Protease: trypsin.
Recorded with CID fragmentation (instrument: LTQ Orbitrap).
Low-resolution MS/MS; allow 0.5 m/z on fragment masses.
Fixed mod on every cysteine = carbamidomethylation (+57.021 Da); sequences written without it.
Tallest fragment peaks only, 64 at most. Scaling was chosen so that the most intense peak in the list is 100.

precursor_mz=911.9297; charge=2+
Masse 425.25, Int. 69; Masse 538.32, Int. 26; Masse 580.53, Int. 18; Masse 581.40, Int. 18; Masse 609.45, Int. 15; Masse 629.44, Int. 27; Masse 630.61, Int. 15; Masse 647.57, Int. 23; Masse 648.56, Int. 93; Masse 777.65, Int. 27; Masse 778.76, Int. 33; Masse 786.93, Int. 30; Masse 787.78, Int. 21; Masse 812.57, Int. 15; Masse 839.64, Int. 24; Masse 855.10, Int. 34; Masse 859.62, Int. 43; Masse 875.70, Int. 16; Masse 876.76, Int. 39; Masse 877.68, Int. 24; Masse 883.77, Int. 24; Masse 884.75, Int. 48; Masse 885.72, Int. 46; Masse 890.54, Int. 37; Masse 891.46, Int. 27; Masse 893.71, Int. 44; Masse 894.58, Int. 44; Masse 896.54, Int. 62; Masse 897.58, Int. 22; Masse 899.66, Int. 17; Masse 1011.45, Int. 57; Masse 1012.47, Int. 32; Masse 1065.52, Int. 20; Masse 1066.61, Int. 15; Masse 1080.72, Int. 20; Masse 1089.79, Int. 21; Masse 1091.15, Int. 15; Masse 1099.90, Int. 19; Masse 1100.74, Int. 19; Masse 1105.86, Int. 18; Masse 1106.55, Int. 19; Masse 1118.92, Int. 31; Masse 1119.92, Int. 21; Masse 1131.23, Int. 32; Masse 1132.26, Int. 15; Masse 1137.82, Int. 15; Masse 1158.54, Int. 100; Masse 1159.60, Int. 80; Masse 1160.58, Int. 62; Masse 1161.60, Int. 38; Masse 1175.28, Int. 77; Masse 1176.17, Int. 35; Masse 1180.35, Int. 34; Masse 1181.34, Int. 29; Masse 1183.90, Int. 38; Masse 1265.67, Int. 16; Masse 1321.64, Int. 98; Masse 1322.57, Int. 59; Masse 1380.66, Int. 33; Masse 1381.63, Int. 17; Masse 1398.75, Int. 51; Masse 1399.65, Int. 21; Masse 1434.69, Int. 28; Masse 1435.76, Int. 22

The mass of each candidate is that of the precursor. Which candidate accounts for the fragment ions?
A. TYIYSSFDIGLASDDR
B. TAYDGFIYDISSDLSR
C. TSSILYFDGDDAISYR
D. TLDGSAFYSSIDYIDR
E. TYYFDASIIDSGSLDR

Answer: C
Matches (b and y ions) = 0 for A, 2 for B, 12 for C, 2 for D and 0 for E.

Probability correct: 99%
What each peak is:
- y3, 425.25
- y4, 538.32
- y5, 609.45
- y8, 896.54
- y9, 1011.45
- y10, 1158.54
- y11, 1321.64
- y12, 1434.69
- b7, 812.57
- b13, 1398.75
- b13-H2O, 1380.66
- y8 13C, 897.58
- y9 13C, 1012.47
- y10 13C, 1159.60
- y11 13C, 1322.57
- b13-H2O 13C, 1381.63
- b13 13C, 1399.65
- y12 13C, 1435.76